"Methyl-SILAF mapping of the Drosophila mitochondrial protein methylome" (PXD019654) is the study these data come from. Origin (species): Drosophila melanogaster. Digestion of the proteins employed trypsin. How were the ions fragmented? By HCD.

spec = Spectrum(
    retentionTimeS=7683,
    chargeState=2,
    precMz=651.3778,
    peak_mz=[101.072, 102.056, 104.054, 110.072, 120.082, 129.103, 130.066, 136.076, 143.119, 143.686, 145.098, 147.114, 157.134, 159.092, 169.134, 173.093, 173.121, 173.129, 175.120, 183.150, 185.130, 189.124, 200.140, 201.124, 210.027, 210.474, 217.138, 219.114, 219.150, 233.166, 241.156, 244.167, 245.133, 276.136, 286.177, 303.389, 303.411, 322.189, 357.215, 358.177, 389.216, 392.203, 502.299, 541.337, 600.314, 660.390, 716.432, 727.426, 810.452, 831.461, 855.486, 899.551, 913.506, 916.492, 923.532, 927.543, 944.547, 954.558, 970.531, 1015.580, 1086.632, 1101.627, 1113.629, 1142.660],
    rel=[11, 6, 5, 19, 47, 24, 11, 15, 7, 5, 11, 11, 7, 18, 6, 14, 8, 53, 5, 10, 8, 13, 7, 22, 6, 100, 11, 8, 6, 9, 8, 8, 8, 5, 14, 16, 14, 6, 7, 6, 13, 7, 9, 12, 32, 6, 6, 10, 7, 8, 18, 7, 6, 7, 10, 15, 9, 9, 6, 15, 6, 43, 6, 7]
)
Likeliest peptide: TVFVGRPAVWGL
ID confidence: very likely
Modifications: none
Elemental formula: C63H96N16O14
Calculated mass: 1300.7292 Da
Precursor mass error: +9.1 ppm
Share of listed intensity explained: 30%
Backbone bonds with an ion: 6 of 11
Specificity: one end was not made by the enzyme
Order not shown by the fragments: T1-V2, G5-R6, P7-V9, G11-L12
Marked peaks: 120.08 (immonium F), 159.09 (immonium W), 173.13 (a2), 189.12 (y2), 201.12 (b2), 660.39 (b6), 855.49 (y8), 899.55 (a9), 927.54 (b9), 954.56 (y9), 1101.63 (y10), 1113.63 (b10)
Probably co-isolated: TALAIDTIINQK (2+, m/z 650.88): 147.11 (y1), 173.09 (b2), 286.18 (b3), 357.22 (b4), 389.22 (y3), 502.30 (y4), 716.43 (y6), 831.46 (y7), 944.55 (y8), 1015.58 (y9)